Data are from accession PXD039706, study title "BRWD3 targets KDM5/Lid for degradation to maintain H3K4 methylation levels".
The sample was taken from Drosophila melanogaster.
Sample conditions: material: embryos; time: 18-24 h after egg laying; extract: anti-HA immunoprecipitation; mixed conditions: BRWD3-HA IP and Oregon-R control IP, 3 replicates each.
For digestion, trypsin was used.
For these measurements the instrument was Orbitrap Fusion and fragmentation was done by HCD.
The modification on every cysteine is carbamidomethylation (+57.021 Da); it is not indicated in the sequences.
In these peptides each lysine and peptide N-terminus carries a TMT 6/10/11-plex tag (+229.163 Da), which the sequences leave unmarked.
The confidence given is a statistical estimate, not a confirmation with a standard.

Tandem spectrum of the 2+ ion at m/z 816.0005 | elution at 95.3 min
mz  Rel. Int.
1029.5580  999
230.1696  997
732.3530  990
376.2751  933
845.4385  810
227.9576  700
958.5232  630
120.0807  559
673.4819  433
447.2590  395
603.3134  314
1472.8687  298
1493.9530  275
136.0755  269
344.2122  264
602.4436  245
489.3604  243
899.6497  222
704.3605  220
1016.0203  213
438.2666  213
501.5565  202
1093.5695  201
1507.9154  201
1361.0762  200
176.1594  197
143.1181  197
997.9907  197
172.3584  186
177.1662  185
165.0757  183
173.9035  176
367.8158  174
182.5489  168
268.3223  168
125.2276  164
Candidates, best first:
* GGMQELIALIK (0.99)
Formula: C68[13C]8H133N15[15N]2O19S; Theoretical neutral mass: 1629.9893 Da; Precursor error: -1.8 ppm; Backbone bonds with an ion: 8 of 10; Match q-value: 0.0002; From protein: Replication factor C subunit 1 (Gnf1, P35600)
Peak annotations:
376.2751 y1
489.3604 y2
602.4436 y3
673.4819 y4
899.6497 y6
344.2122 b2
603.3134 b4
732.3530 b5
845.4385 b6
958.5232 b7
1029.5580 b8
447.2590 a3
704.3605 a5
230.1696 cleaved tag